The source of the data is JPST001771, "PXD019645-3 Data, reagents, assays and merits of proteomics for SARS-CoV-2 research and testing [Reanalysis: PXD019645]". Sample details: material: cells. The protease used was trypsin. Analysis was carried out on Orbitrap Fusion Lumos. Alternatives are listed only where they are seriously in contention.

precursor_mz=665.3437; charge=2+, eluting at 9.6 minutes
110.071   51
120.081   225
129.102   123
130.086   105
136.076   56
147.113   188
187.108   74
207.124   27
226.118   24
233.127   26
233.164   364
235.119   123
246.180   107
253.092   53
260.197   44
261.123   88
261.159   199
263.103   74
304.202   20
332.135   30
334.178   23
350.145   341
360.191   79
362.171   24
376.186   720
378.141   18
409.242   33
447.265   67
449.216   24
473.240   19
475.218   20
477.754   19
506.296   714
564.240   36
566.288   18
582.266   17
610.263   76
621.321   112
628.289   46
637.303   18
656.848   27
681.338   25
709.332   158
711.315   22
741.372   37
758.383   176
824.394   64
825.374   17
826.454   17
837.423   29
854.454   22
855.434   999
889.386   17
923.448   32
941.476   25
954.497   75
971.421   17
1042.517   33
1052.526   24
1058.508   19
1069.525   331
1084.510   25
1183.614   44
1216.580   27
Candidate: LFDVPHDPYVK
Match confidence: 99%
Chemical formula: C64H92N14O17
Monoisotopic mass: 1328.6765 Da
Error: -2.7 ppm
Share of listed intensity explained: 88%
Cleavages seen: 10 of 10
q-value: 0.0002
Measured neutral mass: 1328.673 Da
Order not fixed by the main ion series: none
Peak annotations:
- 110.071: imm H
- 120.081: imm F
- 129.102: y1-H2O
- 130.086: y1-NH3
- 136.076: imm Y
- 147.113: y1
- 207.124: int(PH-CO)
- 233.127: int(PY-CO)
- 233.164: a2
- 235.119: int(PH)
- 246.180: y2
- 253.092: int(HD)
- 261.123: int(PY)
- 261.159: b2
- 263.103: int(FD)
- 350.145: int(PHD)
- 360.191: int(PYV)
- 362.171: int(FDV)
- 376.186: b3
- 409.242: y3
- 449.216: int(DVPH)
- 475.218: int(DPYV)
- 477.754: y8++
- 506.296: y4
- 610.263: int(PHDPY)
- 621.321: y5
- 709.332: int(PHDPYV)
- 758.383: y6
- 824.394: b7
- 837.423: y7-H2O
- 855.434: y7
- 954.497: y8
- 1069.525: y9
- 1084.510: b9
- 1216.580: y10